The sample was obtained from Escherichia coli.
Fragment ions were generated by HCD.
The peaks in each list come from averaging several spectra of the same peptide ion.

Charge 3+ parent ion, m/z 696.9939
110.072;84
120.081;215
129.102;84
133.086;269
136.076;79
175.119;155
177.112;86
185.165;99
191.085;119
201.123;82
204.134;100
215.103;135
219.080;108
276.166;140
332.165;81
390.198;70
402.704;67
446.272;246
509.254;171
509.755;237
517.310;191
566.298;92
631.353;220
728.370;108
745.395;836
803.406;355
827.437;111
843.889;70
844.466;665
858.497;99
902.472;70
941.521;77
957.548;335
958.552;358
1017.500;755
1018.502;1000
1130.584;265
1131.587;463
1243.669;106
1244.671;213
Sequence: M(ox)ALAPC(cam)HAFFQFYVADGK, probability 90%
Calculated monoisotopic mass: 2087.9597 Da
Bond coverage: 5 of 17
Taxon: Escherichia coli
Order not fixed by the main ion series: M1-A2, P5-V14, A15-D16, G17-K18
Labelled peaks:
110.072	immonium H
120.081	immonium F
129.102	y1-H2O
136.076	immonium Y
191.085	a2
204.134	y2
219.080	b2
332.165	b3
390.198	y4
843.889	y14 2+